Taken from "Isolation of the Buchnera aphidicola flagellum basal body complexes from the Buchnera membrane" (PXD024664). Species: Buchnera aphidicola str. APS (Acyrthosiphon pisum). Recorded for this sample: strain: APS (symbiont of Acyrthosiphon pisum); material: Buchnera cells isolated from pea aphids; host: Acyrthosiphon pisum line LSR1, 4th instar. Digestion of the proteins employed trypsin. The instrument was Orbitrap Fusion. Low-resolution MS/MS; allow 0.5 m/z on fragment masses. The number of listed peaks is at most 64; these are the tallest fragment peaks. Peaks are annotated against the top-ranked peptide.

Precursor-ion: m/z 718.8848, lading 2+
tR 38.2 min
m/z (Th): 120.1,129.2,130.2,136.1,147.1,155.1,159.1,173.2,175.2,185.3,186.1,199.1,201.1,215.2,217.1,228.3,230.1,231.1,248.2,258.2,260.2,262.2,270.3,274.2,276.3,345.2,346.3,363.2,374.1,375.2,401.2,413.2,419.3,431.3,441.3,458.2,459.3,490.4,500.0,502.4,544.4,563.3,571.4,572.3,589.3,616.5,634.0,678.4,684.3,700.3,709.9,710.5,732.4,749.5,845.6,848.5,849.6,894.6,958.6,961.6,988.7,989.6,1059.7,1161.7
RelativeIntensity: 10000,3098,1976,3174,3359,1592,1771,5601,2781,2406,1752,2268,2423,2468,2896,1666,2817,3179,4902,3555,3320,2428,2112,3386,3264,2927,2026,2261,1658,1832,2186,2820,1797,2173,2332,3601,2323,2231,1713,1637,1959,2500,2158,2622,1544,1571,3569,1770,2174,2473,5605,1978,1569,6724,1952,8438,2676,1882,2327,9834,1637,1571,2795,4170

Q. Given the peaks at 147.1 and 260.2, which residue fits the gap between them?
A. With a residue mass of 113.1, leucine or isoleucine (L/I) matches the gap of 113.1.

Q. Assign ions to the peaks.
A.
147.1,y1 +K
260.2,y2 +I
375.2,y3 +D
563.3,y5 +TS
678.4,y6 +D
749.5,y7 +A
848.5,y8 +V
961.6,y9 +I
1161.7,y11 +SI
276.3,b2 +QF
363.2,b3 +S
589.3,b5 +II
129.2,y1-H2O
732.4,y7-NH3
258.2,b2-H2O
345.2,b3-H2O
458.2,b4-H2O
571.4,b5-H2O
572.3,b5-NH3
958.6,b9-NH3
248.2,a2
709.9,parent-H2O^2
120.1,F immonium
849.6,y8+i

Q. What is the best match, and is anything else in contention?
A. QFSIIVADTSDIK
Posterior probability: 99%
Alternatives: nothing close